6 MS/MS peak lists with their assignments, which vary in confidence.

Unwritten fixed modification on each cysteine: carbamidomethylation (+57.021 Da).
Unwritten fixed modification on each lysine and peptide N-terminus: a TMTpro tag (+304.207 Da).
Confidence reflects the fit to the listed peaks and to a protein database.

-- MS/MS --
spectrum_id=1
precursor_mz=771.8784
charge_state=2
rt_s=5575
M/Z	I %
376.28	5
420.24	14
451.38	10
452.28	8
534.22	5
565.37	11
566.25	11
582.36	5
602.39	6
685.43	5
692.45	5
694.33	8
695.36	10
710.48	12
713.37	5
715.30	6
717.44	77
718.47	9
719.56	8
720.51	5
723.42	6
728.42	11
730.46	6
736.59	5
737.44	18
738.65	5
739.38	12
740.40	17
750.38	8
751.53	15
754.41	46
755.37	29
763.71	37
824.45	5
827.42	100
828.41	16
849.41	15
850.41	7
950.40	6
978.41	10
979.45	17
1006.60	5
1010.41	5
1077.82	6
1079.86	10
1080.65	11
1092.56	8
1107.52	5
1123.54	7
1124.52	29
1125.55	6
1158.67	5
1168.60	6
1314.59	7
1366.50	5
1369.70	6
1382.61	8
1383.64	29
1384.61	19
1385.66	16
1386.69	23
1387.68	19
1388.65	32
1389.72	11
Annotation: 565.37 = y4 | 694.33 = y5 | 1123.54 = y8 | 420.24 = b1 | 534.22 = b2 | 849.41 = b4 | 978.41 = b5 | 692.45 = a3 | 950.40 = a5 | 763.71 = prec-17^2 | 850.41 = b4+i
Candidate peptides:
* DNWEELYNR (75%)

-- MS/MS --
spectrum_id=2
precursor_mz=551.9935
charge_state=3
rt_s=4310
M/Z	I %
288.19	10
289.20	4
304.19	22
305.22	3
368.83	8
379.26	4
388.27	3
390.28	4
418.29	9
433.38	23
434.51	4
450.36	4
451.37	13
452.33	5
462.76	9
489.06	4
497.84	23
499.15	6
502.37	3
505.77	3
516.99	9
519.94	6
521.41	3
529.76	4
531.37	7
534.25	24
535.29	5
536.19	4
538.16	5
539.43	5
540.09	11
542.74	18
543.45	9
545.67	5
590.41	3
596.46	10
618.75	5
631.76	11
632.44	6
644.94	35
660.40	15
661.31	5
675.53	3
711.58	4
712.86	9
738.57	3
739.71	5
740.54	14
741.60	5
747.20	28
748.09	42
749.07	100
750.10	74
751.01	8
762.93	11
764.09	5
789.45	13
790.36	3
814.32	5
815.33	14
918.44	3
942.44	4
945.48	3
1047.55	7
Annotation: 304.19 = y2^2 | 368.83 = y3^2 | 433.38 = y4^2 | 497.84 = y5^2 | 418.29 = b1 | 531.37 = b2 | 660.40 = b3 | 789.45 = b4 | 918.44 = b5 | 1047.55 = b6 | 740.54 = b7^2 | 590.41 = y2-17 | 390.28 = a1 | 632.44 = a3 | 661.31 = b3+i | 790.36 = b4+i
Candidate peptides:
* LLEEEEKR (95%)
Elemental formula: C60[13C]14H126N14[15N]4O23; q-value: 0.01; From protein: Splicing factor YJU2 (YJU2, Q9BW85); Position in protein: 113-120

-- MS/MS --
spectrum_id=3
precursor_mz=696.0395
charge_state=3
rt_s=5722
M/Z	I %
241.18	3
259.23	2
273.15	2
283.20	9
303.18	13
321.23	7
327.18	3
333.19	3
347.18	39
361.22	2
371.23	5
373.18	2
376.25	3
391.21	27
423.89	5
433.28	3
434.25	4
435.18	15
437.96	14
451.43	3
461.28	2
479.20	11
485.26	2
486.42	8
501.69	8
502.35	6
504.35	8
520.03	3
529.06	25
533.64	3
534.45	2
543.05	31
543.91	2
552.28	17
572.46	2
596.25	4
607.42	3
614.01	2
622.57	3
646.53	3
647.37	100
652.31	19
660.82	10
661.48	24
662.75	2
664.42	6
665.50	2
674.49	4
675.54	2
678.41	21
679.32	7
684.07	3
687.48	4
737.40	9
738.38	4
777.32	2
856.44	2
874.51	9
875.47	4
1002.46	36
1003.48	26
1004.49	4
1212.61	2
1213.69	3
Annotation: 485.26 = y4 | 777.32 = y6 | 1002.46 = y8 | 501.69 = y8^2 | 1212.61 = y10 | 283.20 = b2^2 | 622.57 = b3 | 737.40 = b4 | 874.51 = b5 | 437.96 = b5^2 | 543.05 = b7^2 | 596.25 = y5-18 | 856.44 = b5-18 | 738.38 = b4+i | 875.47 = b5+i | 1003.48 = y8+i
Candidate peptides:
* IFGDHPIPQYEVNPR (90%)
Elemental formula: C90[13C]7H145N23[15N]2O26; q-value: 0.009; From protein: HAUS augmin-like complex subunit 1 (HAUS1, Q96CS2); Position in protein: 18-32

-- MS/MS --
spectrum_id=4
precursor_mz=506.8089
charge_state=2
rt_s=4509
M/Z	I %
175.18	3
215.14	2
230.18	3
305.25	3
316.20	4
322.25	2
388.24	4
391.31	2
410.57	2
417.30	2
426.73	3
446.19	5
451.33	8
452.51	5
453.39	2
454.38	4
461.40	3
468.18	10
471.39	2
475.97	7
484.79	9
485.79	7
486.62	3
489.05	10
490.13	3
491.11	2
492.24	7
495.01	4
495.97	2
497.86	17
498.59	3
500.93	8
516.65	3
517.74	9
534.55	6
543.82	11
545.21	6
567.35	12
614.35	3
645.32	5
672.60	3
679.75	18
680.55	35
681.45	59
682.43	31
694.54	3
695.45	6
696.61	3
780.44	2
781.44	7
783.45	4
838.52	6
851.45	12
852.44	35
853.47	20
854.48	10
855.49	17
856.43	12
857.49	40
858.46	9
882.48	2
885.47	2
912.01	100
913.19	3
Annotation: nothing assigned
Candidate peptides: unidentified

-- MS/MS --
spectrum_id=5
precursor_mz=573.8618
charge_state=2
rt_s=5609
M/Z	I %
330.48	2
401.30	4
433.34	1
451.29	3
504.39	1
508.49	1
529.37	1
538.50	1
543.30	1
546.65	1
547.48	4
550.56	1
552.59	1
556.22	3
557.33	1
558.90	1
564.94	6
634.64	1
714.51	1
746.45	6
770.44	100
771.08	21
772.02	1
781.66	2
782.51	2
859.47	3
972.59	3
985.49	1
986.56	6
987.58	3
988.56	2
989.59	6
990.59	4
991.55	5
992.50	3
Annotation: 401.30 = y3 | 746.45 = b4 | 859.47 = b5 | 972.59 = b6 | 564.94 = prec-18^2
Candidate peptides:
* QALELLR (35%)
* QLAELLR (25%)
Different peptides fit this precursor.

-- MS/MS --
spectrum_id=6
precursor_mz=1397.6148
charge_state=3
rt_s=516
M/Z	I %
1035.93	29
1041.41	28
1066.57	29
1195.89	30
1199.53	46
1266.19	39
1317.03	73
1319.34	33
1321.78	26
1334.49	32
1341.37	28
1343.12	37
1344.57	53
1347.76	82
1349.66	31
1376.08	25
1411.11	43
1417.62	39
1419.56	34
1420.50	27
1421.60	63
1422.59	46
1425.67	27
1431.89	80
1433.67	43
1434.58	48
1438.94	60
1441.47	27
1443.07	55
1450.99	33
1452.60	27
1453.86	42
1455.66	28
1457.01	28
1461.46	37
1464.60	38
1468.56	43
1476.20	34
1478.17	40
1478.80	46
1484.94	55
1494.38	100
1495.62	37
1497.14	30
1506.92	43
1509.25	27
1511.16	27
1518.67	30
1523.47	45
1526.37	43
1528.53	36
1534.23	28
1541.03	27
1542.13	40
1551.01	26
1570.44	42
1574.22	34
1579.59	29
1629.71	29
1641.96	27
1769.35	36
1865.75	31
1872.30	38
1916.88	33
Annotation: nothing assigned
Candidate peptides: not identified

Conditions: Species: Homo sapiens. The study asks which host proteins associate with Zika virus subgenomic flaviviral RNA (sfRNA) during infection. HEK293 cells expressing a BoxB-tagged sfRNA or a control RNA motif together with the BASU biotin ligase were infected with Zika virus or mock-infected, and biotinylated proteins were captured on streptavidin and quantified by isobaric-labelled LC-MS/MS. Experimental condition: strain: HEK293; material: streptavidin pulldown of cell lysate; extract: biotinylated proteins (BASU proximity labelling, streptavidin enrichment); mixed conditions: ZIKV sfRNA-BoxB or control RNA motif, Zika virus or mock infection. Cleaved with trypsin. Spectra from Q Exactive HF, fragmentation method CID. Fragment masses are of low resolution, good to about 0.5 m/z.